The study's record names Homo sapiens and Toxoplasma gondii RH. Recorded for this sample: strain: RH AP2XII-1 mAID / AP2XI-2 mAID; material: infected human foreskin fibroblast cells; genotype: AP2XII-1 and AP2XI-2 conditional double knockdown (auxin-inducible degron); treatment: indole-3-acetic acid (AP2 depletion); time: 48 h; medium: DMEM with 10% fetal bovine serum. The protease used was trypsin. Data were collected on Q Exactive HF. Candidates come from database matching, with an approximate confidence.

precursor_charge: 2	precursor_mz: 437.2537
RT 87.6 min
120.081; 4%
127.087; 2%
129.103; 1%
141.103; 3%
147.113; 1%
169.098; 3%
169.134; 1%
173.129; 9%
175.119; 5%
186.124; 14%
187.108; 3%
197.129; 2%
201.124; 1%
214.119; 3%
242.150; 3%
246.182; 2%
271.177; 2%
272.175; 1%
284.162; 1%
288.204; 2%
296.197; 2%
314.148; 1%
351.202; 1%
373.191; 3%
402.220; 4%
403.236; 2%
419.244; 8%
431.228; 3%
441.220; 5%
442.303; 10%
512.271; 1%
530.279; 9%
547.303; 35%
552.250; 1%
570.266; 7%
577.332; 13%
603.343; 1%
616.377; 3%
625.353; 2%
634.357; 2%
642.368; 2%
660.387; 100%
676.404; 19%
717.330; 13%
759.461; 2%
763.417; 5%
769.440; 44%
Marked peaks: y1 = 175.12 | a2 = 186.12 | b2 = 214.12 | IQ internal = 242.15 | y2-17 = 271.18 | y2 = 288.20 | IQM internal = 373.19 | y3-17 = 402.22 | y3 = 419.24 | y4-17 = 530.28 | y4 = 547.30 | y5 = 660.39 | y6 = 759.46
Candidate sequences:
* NVIQMLR (confidence 0.99)
Modifications: none
Monoisotopic mass: 872.4902 Da
Error: +3.0 ppm
Explained intensity: 53%
Source protein: Bifunctional dihydrofolate reductase-thymidylate synthase (Q07422)
Protein's organism: Toxoplasma gondii
Neutral mass: 872.493 Da